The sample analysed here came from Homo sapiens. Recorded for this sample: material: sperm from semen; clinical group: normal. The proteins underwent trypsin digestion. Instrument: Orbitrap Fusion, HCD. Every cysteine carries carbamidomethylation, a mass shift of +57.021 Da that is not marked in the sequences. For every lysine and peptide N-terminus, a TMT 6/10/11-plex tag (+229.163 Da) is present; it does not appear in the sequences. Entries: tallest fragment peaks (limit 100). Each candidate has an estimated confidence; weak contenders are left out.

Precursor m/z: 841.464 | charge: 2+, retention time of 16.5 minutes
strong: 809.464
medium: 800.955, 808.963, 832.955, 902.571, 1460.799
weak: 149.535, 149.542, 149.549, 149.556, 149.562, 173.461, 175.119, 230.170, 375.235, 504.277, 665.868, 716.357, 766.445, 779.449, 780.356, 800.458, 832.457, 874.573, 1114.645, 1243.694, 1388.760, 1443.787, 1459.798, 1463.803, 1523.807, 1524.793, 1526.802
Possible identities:
1. SLKDM[+15.9949]EESIR: strong
Formula: C65[13C]8H126N16[15N]2O24S | Backbone bonds with an ion: 4 of 9 | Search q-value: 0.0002 | From protein: Glucosidase 2 subunit beta (PRKCSH, P14314) | Location: 383-392 | Neutral mass: 1680.913 Da | Residues whose order the peaks leave open: S1-D4, M5-E6, S8-I9
Marked peaks:
m/z 175.119: y1 +R
m/z 375.235: y3 +SI
m/z 504.277: y4 +E
m/z 780.356: y6 +M[+15.9949]E
m/z 902.571: b4
m/z 716.357: y6-CH4SO
m/z 1114.645: b6-CH4SO
m/z 1243.694: b7-CH4SO
m/z 874.573: a4
m/z 809.464: p-CH4SO++
m/z 832.457: p-H2O++
m/z 832.955: p-NH3++
m/z 230.170: intact tag